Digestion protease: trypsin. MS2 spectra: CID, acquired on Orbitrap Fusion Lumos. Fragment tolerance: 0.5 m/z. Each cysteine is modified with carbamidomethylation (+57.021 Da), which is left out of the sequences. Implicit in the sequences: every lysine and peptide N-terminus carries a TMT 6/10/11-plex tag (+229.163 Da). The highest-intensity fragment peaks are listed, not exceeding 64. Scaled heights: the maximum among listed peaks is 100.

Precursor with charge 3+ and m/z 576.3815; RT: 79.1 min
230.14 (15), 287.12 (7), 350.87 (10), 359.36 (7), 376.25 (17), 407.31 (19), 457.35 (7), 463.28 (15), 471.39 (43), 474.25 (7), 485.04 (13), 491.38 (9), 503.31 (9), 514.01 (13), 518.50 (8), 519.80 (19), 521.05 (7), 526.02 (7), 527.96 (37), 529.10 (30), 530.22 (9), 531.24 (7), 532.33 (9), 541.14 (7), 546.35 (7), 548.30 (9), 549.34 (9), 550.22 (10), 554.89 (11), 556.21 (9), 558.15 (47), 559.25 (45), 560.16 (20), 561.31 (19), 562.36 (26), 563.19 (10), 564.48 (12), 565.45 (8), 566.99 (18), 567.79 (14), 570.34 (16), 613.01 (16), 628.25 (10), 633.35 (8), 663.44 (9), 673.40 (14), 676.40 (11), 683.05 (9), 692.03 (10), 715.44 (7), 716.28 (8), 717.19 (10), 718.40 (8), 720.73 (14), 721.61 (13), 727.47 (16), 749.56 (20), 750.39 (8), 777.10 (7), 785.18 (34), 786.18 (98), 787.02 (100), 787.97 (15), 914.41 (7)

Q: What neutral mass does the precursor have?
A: Multiplying (m/z − 1.00728) by 3 gives a neutral mass of 1726.123 Da.

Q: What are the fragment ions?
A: 503.31: y5+; 673.40: y7+; 914.41: y9+; 350.87: b2++; 407.31: b3++; 471.39: b4++; 527.96: b5++; 613.01: b7++; 663.44: b8++; 692.03: b9++; 727.47: b10++; 777.10: b11++

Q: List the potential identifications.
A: KILQLVATGAVR [0.99]

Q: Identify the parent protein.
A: Glutamine--tRNA ligase (QARS1, P47897, Homo sapiens), residues 498 to 509.

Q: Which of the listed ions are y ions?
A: y5, y7 and y9.

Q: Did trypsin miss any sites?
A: Yes, 1: after K1.

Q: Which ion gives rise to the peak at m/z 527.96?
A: m/z 527.96 is identified as b5++, representing the first 5 residues (KILQL), charge 2+.